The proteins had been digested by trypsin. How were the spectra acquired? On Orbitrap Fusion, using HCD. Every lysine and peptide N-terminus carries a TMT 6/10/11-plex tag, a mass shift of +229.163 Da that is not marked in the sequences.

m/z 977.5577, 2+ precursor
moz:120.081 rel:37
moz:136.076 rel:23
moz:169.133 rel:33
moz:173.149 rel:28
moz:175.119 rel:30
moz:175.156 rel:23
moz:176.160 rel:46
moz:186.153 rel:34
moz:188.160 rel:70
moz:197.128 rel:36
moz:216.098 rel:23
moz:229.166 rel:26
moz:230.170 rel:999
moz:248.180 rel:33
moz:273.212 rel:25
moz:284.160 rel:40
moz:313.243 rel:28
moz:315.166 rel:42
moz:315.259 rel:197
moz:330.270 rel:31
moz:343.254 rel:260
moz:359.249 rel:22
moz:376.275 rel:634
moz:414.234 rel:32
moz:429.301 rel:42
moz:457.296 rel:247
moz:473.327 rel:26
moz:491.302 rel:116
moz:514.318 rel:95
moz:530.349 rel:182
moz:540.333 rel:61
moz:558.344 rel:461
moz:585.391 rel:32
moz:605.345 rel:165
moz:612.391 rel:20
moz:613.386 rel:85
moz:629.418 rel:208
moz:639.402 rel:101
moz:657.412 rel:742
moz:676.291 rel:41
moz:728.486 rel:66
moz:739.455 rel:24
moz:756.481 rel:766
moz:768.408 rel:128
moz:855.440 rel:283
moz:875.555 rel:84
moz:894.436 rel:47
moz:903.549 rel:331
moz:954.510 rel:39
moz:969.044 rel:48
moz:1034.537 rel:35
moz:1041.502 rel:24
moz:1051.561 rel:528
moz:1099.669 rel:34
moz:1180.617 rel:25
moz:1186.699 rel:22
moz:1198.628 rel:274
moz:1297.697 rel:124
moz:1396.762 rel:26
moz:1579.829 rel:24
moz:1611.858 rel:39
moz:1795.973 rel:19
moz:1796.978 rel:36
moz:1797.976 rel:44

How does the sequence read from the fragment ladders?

Precursor neutral mass is 1953.101 Da (m/z 977.5577, charge state 2+).

The y series goes from the C-terminus, and its starting value is water plus a proton (19.018):
y1 376.275: +357.257 = K(+229.16)
y2 491.302: +115.027 = D
y3 605.345: +114.043 = N
y4 768.408: +163.063 = Y
y5 855.440: +87.032 = S
y6 954.510: +99.070 = V
y7 1051.561: +97.051 = P
y8 1198.628: +147.067 = F
y9 1297.697: +99.069 = V
y10 1396.762: +99.065 = V
y12 1611.858: +215.096 = a gap that may be N + T, or Q + S (this step gives no order)
Last y ion to whole peptide (MH+): 342.25 = L/I with the terminal +229.16

Start at 1.007 (a proton) and follow the b series from the N-terminus:
b1 343.254: +342.247 = L/I with the terminal +229.16
b2 457.296: +114.042 = N
b3 558.344: +101.048 = T
b4 657.412: +99.068 = V
b5 756.481: +99.069 = V
b6 903.549: +147.068 = F
b8 1099.669: +196.120 = a gap that may be P + V (this step gives no order)
b9 1186.699: +87.030 = S

The peptide assignment is LNTVVFPVSYNDK, for which the calculated mass is 1953.098 Da. Caveat: nothing in these steps tells L from I.

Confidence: near certain
Marked peaks: 120.08: F immonium; 136.08: Y immonium; 169.13: internal PV-CO; 197.13: internal PV; 216.10: internal NT; 230.17: whole tag; 284.16: internal PVS; 315.17: internal NTV; 315.26: a1+; 343.25: b1+; 359.25: y1-NH3+; 376.28: y1+; 414.23: internal NTVV; 429.30: a2+; 457.30: b2+; 491.30: y2+; 530.35: a3+; 540.33: b3-H2O+; 558.34: b3+; 605.35: y3+; 629.42: a4+; 639.40: b4-H2O+; 657.41: b4+; 676.29: internal PVSYND; 728.49: a5+; 739.46: b5-NH3+; 756.48: b5+; 768.41: y4+; 855.44: y5+; 875.56: a6+; 903.55: b6+; 954.51: y6+; 969.04: prec-NH3++; 1034.54: y7-NH3+; 1051.56: y7+; 1099.67: b8+; 1180.62: y8-H2O+; 1186.70: b9+; 1198.63: y8+; 1297.70: y9+; 1396.76: y10+; 1611.86: y12+